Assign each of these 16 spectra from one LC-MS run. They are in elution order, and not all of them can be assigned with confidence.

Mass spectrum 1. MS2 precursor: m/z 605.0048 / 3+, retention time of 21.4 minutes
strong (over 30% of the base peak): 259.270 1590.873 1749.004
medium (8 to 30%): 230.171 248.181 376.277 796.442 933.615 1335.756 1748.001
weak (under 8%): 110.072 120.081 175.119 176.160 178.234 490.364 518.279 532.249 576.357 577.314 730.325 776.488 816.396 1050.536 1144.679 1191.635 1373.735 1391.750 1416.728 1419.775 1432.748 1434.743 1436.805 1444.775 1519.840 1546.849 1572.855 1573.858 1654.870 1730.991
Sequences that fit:
  [+229.1629]-M[+15.9949]TGTEDK[+229.1629]AEK[+229.1629] (90%)
Mods: a TMT 6/10/11-plex tag on the N-terminus, oxidation on M1, a TMT 6/10/11-plex tag on K7 and a TMT 6/10/11-plex tag on K10
Mass error: +1.0 ppm
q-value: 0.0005
Organism: Bacillus subtilis
Observed mass: 1811.993 Da
Order taken from the database: G3-D6, A8-E9
Annotation: intact tag (230.171) | y8 (1335.756) | y4 (933.615) | y1 (376.277) | y9 (1436.805) | b6-CH4SO (816.396) | y9-NH3 (1419.775) | y3 (576.357) | b9-CH4SO (1373.735)

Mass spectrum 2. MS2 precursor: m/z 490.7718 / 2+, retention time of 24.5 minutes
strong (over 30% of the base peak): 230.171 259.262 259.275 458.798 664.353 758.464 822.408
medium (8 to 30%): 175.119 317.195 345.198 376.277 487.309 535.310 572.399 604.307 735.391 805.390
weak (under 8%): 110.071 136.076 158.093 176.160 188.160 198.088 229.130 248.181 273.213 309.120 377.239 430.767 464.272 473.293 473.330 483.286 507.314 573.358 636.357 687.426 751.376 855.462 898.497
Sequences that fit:
  [+229.1629]-FSAEAAR (99%)
Mods: a TMT 6/10/11-plex tag on the N-terminus
Mass error: +0.1 ppm
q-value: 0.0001
Organism: Bacillus subtilis
Observed mass: 979.529 Da
Order taken from the database: none
Annotation: intact tag (230.171) | b4 (664.353) | y1 (175.119) | b5 (735.391) | b3 (535.310) | y6 (604.307) | y3 (317.195) | a4 (636.357) | y1-NH3 (158.093) | b2 (464.272) | y2-NH3 (229.130) | b1 (377.239) | a3 (507.314)

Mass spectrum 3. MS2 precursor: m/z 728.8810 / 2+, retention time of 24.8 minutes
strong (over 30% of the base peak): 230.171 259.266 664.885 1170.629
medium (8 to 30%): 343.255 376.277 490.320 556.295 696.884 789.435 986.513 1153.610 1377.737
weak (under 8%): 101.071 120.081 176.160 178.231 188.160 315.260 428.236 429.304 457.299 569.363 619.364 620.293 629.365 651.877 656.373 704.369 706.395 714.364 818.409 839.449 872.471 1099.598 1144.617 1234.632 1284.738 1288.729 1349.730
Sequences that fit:
  [+229.1629]-LNM[+15.9949]M[+15.9949]SENK[+229.1629] (90%)
Mods: a TMT 6/10/11-plex tag on the N-terminus, oxidation on M3, oxidation on M4 and a TMT 6/10/11-plex tag on K8
Mass error: +0.5 ppm
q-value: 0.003
Organism: Bacillus subtilis
Observed mass: 1455.747 Da
Order taken from the database: none
Annotation: intact tag (230.171) | y1 (376.277) | y2 (490.320) | b1 (343.255) | y5-CH4SO (789.435) | prec-CH4SO(2+) (696.884) | a1 (315.260) | a2 (429.304) | b2 (457.299) | y3 (619.364) | y4 (706.395)

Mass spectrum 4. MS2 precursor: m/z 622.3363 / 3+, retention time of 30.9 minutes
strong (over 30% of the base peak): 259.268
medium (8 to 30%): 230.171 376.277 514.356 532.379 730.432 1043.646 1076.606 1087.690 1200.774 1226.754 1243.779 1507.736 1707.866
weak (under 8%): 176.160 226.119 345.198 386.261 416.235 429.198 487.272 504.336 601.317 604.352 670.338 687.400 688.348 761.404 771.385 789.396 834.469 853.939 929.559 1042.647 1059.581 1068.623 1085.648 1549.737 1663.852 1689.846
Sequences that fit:
  [+229.1629]-DAANSTPQFGDRK[+229.1629] (99%)
Mods: a TMT 6/10/11-plex tag on the N-terminus and a TMT 6/10/11-plex tag on K13
Mass error: +1.4 ppm
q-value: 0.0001
Organism: Bacillus subtilis
Observed mass: 1863.987 Da
Order taken from the database: P7-D11
Annotation: intact tag (230.171) | y7 (1076.606) | y1 (376.277) | y2 (532.379) | b4 (601.317) | b1 (345.198) | b2 (416.235) | b5-H2O (670.338) | b3 (487.272) | b5 (688.348) | b6 (789.396) | y7-NH3 (1059.581) | y5-NH3 (834.469) | a6 (761.404) | y4-NH3 (687.400) | b6-H2O (771.385)

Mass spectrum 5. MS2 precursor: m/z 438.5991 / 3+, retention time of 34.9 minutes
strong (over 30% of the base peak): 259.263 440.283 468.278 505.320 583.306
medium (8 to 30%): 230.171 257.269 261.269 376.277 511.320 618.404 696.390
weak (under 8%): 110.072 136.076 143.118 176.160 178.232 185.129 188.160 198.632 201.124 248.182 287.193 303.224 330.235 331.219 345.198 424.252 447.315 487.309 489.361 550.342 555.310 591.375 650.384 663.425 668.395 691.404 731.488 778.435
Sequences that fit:
  [+229.1629]-THDLIEK[+229.1629] (99%)
Mods: a TMT 6/10/11-plex tag on the N-terminus and a TMT 6/10/11-plex tag on K7
Mass error: -0.1 ppm
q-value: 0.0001
Organism: Bacillus subtilis
Observed mass: 1312.775 Da
Order taken from the database: none
Annotation: b3 (583.306) | a2 (440.283) | b2 (468.278) | y2 (505.320) | y1 (376.277) | intact tag (230.171) | y3 (618.404) | b4 (696.390) | a4 (668.395) | b1 (331.219) | Imm-H (110.072) | y2-H2O (487.309) | a3 (555.310) | y4 (731.488) | a1 (303.224)

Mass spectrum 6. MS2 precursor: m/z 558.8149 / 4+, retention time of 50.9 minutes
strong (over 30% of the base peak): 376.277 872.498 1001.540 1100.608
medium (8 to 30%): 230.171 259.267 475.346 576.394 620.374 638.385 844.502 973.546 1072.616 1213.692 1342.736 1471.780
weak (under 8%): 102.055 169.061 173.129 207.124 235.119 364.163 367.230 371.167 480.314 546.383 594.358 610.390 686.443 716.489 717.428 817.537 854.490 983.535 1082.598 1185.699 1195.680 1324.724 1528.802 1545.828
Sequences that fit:
  [+229.1629]-HIGTPHEVLEEGQTVK[+229.1629] (99%)
Mods: a TMT 6/10/11-plex tag on the N-terminus and a TMT 6/10/11-plex tag on K16
Mass error: -0.5 ppm
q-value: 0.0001
Organism: Bacillus subtilis
Observed mass: 2231.230 Da
Order taken from the database: G3-T4, P5-H6
Annotation: b7 (1001.540) | b8 (1100.608) | y1 (376.277) | b6 (872.498) | y2 (475.346) | b10 (1342.736) | b9 (1213.692) | y3 (576.394) | b4 (638.385) | a6 (844.502) | a7 (973.546) | a8 (1072.616) | intact tag (230.171) | b4-H2O (620.374) | b11 (1471.780) | b7-H2O (983.535) | b1 (367.230) | b12 (1528.802) | b8-H2O (1082.598) | Imm-E (102.055) | b6-H2O (854.490) | int(PH) (235.119) | b2 (480.314) | a9 (1185.699) | int(PH-CO) (207.124) | b10-H2O (1324.724) | b5-H2O (717.428) | int(PHE) (364.163) | b9-H2O (1195.680) | a4 (610.390) | y4-H2O (686.443)

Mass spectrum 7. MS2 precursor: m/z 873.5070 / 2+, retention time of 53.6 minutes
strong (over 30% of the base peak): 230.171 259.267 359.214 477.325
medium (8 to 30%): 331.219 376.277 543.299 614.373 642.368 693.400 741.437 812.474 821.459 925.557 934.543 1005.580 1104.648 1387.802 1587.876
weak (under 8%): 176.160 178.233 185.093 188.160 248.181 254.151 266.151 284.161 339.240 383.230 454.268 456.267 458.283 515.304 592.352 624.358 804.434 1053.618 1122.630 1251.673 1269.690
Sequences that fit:
  [+229.1629]-EPSVVALQTDTK[+229.1629] (99%)
Mods: a TMT 6/10/11-plex tag on the N-terminus and a TMT 6/10/11-plex tag on K12
Mass error: +1.0 ppm
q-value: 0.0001
Organism: Bacillus subtilis
Observed mass: 1744.999 Da
Order taken from the database: none
Annotation: intact tag (230.171) | b1 (359.214) | y2 (477.325) | a1 (331.219) | b6 (812.474) | b5 (741.437) | y7 (1005.580) | b4 (642.368) | y11 (1387.802) | y1 (376.277) | a4 (614.373) | y4 (693.400) | y6 (934.543) | y5 (821.459) | b7 (925.557) | b3 (543.299) | y8 (1104.648) | y3 (592.352) | int(PSV) (284.161) | b10 (1269.690) | int(PSV-H2O) (266.151) | y5-NH3 (804.434) | int(PSVV) (383.230) | int(PS) (185.093) | int(PSVVA) (454.268) | b8 (1053.618) | a3 (515.304) | b4-H2O (624.358) | b2 (456.267) | b10-H2O (1251.673)

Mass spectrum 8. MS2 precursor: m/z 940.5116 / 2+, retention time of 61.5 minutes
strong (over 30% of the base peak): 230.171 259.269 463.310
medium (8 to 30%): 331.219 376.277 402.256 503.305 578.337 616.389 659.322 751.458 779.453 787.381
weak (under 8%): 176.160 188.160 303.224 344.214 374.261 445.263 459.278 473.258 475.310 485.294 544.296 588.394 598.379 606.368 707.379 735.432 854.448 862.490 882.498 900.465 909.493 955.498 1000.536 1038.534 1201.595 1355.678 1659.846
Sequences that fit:
  [+229.1629]-NEADQLVFQTEK[+229.1629] (90%)
Mods: a TMT 6/10/11-plex tag on the N-terminus and a TMT 6/10/11-plex tag on K12
Mass error: -0.3 ppm
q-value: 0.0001
Organism: Bacillus subtilis
Observed mass: 1879.009 Da
Order taken from the database: V7-Q9, T10-E11
Annotation: intact tag (230.171) | y1 (376.277) | b4 (659.322) | b5 (787.381) | b6 (900.465) | b2 (473.258) | b1 (344.214) | a2 (445.263) | y3 (606.368) | b3 (544.296)

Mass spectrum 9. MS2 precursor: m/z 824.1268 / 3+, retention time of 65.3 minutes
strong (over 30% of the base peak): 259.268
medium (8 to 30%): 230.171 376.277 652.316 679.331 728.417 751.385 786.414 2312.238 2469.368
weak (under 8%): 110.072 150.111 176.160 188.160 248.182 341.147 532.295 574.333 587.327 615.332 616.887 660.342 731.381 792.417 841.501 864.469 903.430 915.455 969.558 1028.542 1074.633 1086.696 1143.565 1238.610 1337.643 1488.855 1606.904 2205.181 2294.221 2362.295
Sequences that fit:
  [+229.1629]-SGYDVITASDGEEALK[+229.1629]K[+229.1629] (90%)
Mods: a TMT 6/10/11-plex tag on the N-terminus, a TMT 6/10/11-plex tag on K16 and a TMT 6/10/11-plex tag on K17
Mass error: +0.6 ppm
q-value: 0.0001
Organism: Bacillus subtilis
Observed mass: 2469.359 Da
Order taken from the database: S1-D4, T7-D10, G11-K16
Annotation: intact tag (230.171) | b4 (652.316) | y1 (376.277) | b5 (751.385) | b6 (864.469) | y7(2+) (616.887) | b10 (1238.610) | y11 (1606.904)

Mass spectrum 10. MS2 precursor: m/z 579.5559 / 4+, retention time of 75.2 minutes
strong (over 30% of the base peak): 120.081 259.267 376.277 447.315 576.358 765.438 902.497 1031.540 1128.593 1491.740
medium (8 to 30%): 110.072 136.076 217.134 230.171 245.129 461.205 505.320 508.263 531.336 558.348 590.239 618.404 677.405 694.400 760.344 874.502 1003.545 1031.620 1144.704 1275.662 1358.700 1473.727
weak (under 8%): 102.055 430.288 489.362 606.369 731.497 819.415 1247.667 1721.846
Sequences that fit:
  [+229.1629]-TVTYAHEPFTDFTEAK[+229.1629] (99%)
Mods: a TMT 6/10/11-plex tag on the N-terminus and a TMT 6/10/11-plex tag on K16
Mass error: +2.5 ppm
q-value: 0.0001
Organism: Bacillus subtilis
Observed mass: 2314.194 Da
Order taken from the database: T1-V2, T10-D11
Annotation: b7 (1031.540) | y1 (376.277) | b5 (765.438) | y2 (447.315) | b6 (902.497) | b11 (1491.740) | Imm-F (120.081) | y3 (576.358) | b8 (1128.593) | Imm-H (110.072) | b4 (694.400) | intact tag (230.171) | int(PFTD) (461.205) | a7 (1003.545) | a6 (874.502) | b11-H2O (1473.727) | b9 (1275.662) | y4 (677.405) | b3 (531.336) | b10-H2O (1358.700) | y3-H2O (558.348) | int(PF-CO) (217.134) | Imm-Y (136.076) | int(PF) (245.129) | a9 (1247.667) | Imm-E (102.055) | b13-H2O (1721.846) | b2 (430.288)

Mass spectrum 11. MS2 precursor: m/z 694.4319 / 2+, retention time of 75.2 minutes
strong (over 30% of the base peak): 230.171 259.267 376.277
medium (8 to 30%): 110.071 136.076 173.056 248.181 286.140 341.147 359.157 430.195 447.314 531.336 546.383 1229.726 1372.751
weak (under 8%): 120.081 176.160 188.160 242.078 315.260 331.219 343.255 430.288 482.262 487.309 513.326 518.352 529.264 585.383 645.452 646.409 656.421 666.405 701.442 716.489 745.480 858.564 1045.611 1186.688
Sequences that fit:
  [+229.1629]-ILEAVEQK[+229.1629] (90%)
Mods: a TMT 6/10/11-plex tag on the N-terminus and a TMT 6/10/11-plex tag on K8
Mass error: +0.3 ppm
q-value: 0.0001
Organism: Bacillus subtilis
Observed mass: 1386.849 Da
Order taken from the database: L2-E3, V5-Q7
Annotation: intact tag (230.171) | y1 (376.277) | b1 (343.255) | y2-NH3 (487.309) | b3 (585.383) | a1 (315.260) | y7 (1045.611) | b4 (656.421)

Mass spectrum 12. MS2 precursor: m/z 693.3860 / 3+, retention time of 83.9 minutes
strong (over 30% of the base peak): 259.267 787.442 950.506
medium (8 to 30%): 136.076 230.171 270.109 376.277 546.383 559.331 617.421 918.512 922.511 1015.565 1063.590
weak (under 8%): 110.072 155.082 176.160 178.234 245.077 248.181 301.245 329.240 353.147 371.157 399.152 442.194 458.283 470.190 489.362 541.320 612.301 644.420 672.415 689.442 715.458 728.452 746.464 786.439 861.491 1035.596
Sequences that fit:
  [+229.1629]-VETLDYLPGDEAGIK[+229.1629] (99%)
Mods: a TMT 6/10/11-plex tag on the N-terminus and a TMT 6/10/11-plex tag on K15
Mass error: +0.6 ppm
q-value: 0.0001
Organism: Bacillus subtilis
Observed mass: 2077.136 Da
Order taken from the database: none
Annotation: b5 (787.442) | b6 (950.506) | y3 (546.383) | y8 (1015.565) | y1 (376.277) | y4 (617.421) | Imm-Y (136.076) | int(PGD) (270.109) | b7 (1063.590) | intact tag (230.171) | a6 (922.511) | b3 (559.331) | y7 (918.512) | int(PGDE) (399.152) | y2 (489.362) | b2 (458.283) | b4 (672.415) | y5 (746.464) | b1 (329.240) | y6 (861.491) | a7 (1035.596) | int(PG) (155.082) | y5-H2O (728.452) | int(PGDEA) (470.190) | a1 (301.245) | a4 (644.420) | b3-H2O (541.320) | int(DE) (245.077)

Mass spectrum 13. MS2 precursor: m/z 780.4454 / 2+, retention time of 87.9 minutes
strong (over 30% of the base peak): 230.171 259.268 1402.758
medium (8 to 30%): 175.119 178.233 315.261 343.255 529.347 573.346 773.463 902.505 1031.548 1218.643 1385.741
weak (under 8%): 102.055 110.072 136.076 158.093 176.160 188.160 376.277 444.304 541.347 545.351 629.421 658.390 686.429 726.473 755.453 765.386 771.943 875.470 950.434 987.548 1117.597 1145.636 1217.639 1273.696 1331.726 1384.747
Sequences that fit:
  [+229.1629]-LTELSEELQLR (99%)
Mods: a TMT 6/10/11-plex tag on the N-terminus
Mass error: -0.4 ppm
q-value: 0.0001
Organism: Bacillus subtilis
Observed mass: 1558.876 Da
Order taken from the database: L8-L10
Annotation: intact tag (230.171) | b7 (1031.548) | y1 (175.119) | b1 (343.255) | b3 (573.346) | a1 (315.261) | y4 (529.347) | b6 (902.505) | b5 (773.463) | b4 (686.429) | y8 (987.548) | y5 (658.390) | y10 (1217.639) | b2 (444.304) | y1-NH3 (158.093) | a3 (545.351) | Imm-E (102.055) | b5-H2O (755.453)

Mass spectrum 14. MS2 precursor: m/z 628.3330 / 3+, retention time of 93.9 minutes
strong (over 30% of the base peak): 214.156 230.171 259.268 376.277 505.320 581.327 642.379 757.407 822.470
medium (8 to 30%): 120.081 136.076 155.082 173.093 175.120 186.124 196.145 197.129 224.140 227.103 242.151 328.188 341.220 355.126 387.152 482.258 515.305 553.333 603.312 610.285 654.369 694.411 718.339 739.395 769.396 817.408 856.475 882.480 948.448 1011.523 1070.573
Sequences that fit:
  [+229.1629]-HDVLQLMVDEVAER (99%)
Mods: a TMT 6/10/11-plex tag on the N-terminus
Mass error: -2.6 ppm
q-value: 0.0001
Organism: Bacillus subtilis
Observed mass: 1881.977 Da
Order taken from the database: H1-D2, E10-E13
Annotation: intact tag (230.171) | b5 (822.470) | b3 (581.327) | b4 (694.411) | b2 (482.258) | y8 (948.448) | y7 (817.408) | y6 (718.339) | a3 (553.333) | y5 (603.312) | int(DVL) (328.188) | y1 (175.120) | int(VLQ) (341.220)

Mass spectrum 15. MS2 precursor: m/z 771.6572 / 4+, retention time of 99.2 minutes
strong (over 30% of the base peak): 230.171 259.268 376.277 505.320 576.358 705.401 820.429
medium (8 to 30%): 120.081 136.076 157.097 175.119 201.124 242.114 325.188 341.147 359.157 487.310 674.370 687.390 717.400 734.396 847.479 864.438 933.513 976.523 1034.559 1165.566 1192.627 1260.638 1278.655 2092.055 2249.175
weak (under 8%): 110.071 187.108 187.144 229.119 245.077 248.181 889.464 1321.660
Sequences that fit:
  [+229.1629]-TQTNPETGQTIISGM[+15.9949]GELHLDIIVDR (60%)
  [+229.1629]-RTPASTAVVYEGTELTYRELNAAANR via the M+1 peak (15%)
Observed mass: 3082.600 Da
Annotation for the leading candidate: intact tag (230.171) | y21-CH4SO (2249.175) | b4 (674.370) | y1 (175.119) | Imm-H (110.071)

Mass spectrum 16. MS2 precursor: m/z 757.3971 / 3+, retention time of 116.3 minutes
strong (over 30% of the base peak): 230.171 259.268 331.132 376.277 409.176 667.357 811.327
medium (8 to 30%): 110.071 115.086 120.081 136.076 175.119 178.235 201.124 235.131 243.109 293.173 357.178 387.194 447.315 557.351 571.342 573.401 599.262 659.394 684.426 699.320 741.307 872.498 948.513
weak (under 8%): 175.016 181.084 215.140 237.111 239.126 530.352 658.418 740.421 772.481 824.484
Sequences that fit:
  [+229.1629]-DLVIDSIAETM[+15.9949]DLYGITR (60%)
Observed mass: 2269.169 Da
Annotation: intact tag (230.171) | Imm-Y (136.076) | y1 (175.119) | b3 (557.351) | b6 (872.498)

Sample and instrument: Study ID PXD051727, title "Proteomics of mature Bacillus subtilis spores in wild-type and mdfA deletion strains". Sample organism: Bacillus subtilis PY79. Spores lysed in 8 M urea, reduced with TCEP, alkylated with chloroacetamide, digested with LysC and trypsin, C18 desalted, TMT10plex labelled, high-pH reversed-phase fractionated into 8 fractions; nano-UPLC C18 with Orbitrap Fusion Lumos HCD data-dependent acquisition. Sample details: strain: PY79; material: mature spores; extract: high pH reversed-phase peptide fraction; fraction: 3. Protease: trypsin.